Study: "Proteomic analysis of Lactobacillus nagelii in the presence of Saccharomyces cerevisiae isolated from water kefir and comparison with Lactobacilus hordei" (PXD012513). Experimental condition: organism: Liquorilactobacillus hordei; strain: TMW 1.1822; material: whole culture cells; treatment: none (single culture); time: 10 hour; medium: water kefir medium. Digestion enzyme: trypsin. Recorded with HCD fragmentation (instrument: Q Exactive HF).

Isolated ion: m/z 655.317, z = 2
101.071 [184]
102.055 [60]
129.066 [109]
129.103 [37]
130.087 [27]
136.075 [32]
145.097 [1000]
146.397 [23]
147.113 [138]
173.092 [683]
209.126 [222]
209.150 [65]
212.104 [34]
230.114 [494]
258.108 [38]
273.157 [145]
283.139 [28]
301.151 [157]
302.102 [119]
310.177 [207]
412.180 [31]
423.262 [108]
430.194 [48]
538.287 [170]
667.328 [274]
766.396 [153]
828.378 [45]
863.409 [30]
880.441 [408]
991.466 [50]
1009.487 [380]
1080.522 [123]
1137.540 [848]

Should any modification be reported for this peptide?
No, there is none to report.

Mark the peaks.
145.10 -> a(2) | 1137.54 -> y(10) | 173.09 -> b(2) | 230.11 -> b(3) | 880.44 -> y(7) | 1009.49 -> y(8) | 667.33 -> y(5) | 310.18 -> y(2) | 101.07 -> int(AG-CO) | 538.29 -> y(4) | 301.15 -> b(4) | 766.40 -> y(6) | 273.16 -> a(4) | 147.11 -> y(1) | 1080.52 -> y(9) | 129.07 -> int(AG) | 423.26 -> y(3) | 102.06 -> imm. E | 991.47 -> y(8)-H2O | 430.19 -> b(5) | 258.11 -> int(GAE) | 129.10 -> y(1)-H2O | 212.10 -> b(3)-H2O | 136.08 -> imm. Y | 412.18 -> b(5)-H2O | 863.41 -> y(7)-NH3 | 283.14 -> b(4)-H2O | 130.09 -> y(1)-NH3

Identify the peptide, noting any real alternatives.
TAGAENVEDLYK - near certain, 99%

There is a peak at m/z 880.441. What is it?
m/z: 880.441 | Ion: y(7) | Description: the last 7 residues (NVEDLYK), charge 1+

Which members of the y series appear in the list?
y1, y2, y3, y4, y5, y6, y7, y8, y9 and y10.

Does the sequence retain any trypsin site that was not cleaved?
No.

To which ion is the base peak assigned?
At m/z 145.097 the ion is a(2), which denotes the first 2 residues (TA), charge 1+, minus CO.